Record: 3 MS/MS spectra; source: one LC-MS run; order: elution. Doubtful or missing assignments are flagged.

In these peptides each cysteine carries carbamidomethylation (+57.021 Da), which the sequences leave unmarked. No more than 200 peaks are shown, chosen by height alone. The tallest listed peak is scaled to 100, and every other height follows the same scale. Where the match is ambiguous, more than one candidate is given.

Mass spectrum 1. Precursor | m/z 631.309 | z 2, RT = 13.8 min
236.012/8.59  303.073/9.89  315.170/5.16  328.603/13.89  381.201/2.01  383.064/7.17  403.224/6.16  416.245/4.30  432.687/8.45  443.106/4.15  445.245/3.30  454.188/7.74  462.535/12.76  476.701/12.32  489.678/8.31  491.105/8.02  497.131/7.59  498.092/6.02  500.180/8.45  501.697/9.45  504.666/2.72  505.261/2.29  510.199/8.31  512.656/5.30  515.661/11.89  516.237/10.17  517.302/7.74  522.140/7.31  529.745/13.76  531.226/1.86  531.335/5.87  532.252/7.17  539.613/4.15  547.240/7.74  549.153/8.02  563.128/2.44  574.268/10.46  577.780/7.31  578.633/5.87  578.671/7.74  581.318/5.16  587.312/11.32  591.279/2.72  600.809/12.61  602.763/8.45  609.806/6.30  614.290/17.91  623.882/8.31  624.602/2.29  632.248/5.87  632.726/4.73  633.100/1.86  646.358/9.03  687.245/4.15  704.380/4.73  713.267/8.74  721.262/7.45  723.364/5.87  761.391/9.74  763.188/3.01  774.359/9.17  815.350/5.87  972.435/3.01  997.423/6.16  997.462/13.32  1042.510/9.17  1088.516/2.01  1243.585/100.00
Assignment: QVSADDDRVTR, 90%
Mods: none
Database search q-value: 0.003
From protein: Polyisoprenylphosphate hexose-1-phosphotransferase hfsE (hfsE, A0A0H3CAU6)
Taxon: Caulobacter vibrioides
Neutral mass: 1260.603 Da
Ions assigned: 315.170 is b3, 381.201 is y6++, 531.335 is y4, 646.358 is y5, 713.267 is b7-H2O, 761.391 is y6

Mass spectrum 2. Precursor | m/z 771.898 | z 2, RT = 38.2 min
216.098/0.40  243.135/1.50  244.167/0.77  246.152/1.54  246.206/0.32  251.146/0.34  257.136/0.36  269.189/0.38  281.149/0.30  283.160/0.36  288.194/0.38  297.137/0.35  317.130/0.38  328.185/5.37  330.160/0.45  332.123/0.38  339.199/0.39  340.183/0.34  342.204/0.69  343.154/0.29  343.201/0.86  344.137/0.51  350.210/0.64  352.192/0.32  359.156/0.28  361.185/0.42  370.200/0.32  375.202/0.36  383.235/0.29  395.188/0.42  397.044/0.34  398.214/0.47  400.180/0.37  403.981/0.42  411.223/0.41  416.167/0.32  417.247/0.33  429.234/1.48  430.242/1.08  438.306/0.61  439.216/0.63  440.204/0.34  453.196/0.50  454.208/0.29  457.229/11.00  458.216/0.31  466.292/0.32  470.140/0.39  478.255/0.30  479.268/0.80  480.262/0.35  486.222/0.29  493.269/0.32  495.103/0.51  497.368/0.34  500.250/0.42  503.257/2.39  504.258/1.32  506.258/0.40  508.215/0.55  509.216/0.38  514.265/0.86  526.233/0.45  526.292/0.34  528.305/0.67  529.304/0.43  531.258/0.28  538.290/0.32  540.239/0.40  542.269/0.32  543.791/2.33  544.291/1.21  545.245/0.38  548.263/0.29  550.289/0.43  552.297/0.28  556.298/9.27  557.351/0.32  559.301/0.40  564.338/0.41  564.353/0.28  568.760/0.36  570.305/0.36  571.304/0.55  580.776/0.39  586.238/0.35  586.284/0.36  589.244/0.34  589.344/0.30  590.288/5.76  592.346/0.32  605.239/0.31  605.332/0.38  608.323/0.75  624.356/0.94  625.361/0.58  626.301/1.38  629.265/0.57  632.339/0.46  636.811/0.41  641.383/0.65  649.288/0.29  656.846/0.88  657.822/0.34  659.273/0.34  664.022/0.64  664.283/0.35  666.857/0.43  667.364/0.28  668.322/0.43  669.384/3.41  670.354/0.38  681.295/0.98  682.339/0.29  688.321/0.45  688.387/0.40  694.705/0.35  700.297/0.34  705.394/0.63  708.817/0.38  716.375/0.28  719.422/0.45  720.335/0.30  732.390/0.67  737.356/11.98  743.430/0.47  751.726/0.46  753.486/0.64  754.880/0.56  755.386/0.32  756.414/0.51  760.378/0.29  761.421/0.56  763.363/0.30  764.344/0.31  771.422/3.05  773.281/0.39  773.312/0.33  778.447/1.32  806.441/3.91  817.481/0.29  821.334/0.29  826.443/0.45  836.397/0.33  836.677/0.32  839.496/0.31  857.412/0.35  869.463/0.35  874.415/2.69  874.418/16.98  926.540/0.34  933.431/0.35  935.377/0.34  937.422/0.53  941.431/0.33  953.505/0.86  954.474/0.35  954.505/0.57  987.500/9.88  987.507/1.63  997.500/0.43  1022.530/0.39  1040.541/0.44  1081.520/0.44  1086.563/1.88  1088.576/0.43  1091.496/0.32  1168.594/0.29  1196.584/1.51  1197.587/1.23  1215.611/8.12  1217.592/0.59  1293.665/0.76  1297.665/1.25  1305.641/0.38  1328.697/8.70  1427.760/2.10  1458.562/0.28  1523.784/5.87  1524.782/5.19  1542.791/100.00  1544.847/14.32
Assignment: DVIEVLHFSGAEAR, 99%
Mods: none
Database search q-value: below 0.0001
From protein: Cell division protein FtsX (ftsX, A0A0H3C8Q6)
Taxon: Caulobacter vibrioides
Neutral mass: 1541.781 Da
Ions assigned: 216.098 is int. SGA, 246.152 is y2, 328.185 is b3, 342.204 is int. VIE, 375.202 is y3, 429.234 is a4, 439.216 is b4-H2O, 457.229 is b4, 503.257 is y5, 504.258 is y5 13C, 528.305 is a5, 529.304 is a5 13C, 538.290 is b5-H2O, 543.791 is y10++, 544.291 is y10++ 13C, 556.298 is b5, 590.288 is y6, 641.383 is a6, 669.384 is b6, 720.335 is y7-NH3, 737.356 is y7, 778.447 is a7, 806.441 is b7, 874.415 is y8, 953.505 is b8, 954.505 is b8 13C, 987.500 is y9, 1022.530 is b9-H2O, 1040.541 is b9, 1086.563 is y10, 1168.594 is b11, 1215.611 is y11, 1328.697 is y12, 1427.760 is y13, 1542.791 is p

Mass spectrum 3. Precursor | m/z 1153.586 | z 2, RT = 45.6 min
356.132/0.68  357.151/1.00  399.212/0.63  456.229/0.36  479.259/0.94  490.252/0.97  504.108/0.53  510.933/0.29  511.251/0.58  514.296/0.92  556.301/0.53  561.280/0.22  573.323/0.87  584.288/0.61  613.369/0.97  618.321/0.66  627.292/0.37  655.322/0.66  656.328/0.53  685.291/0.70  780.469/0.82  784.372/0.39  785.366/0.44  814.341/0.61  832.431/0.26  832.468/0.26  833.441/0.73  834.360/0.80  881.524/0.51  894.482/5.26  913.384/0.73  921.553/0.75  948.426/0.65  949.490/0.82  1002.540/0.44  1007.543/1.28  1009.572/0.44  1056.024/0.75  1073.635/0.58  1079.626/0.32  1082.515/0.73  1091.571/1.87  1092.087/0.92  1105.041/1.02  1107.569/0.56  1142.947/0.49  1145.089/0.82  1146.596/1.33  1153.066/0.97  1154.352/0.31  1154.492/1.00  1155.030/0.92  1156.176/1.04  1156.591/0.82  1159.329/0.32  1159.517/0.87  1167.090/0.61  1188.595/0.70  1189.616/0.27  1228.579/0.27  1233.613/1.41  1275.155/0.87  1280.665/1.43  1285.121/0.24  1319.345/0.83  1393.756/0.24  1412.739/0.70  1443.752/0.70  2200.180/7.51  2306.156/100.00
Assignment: VPQMAGAEEIMAALPADLVHSR, 60%; anything else, 40%
Neutral mass: 2305.157 Da
Ions assigned: 399.212 is y3, 456.229 is b4, 584.288 is b6, 655.322 is b7, 656.328 is b7 13C, 784.372 is b8, 894.482 is y8, 1145.089 is p-NH3++, 1228.579 is b12, 1280.665 is y12, 1393.756 is y13, 2306.156 is p

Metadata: The biological material was derived from Caulobacter vibrioides NA1000. Sample details: strain: NA1000; material: whole cells. Digestion of the proteins employed trypsin. Run on timsTOF Pro.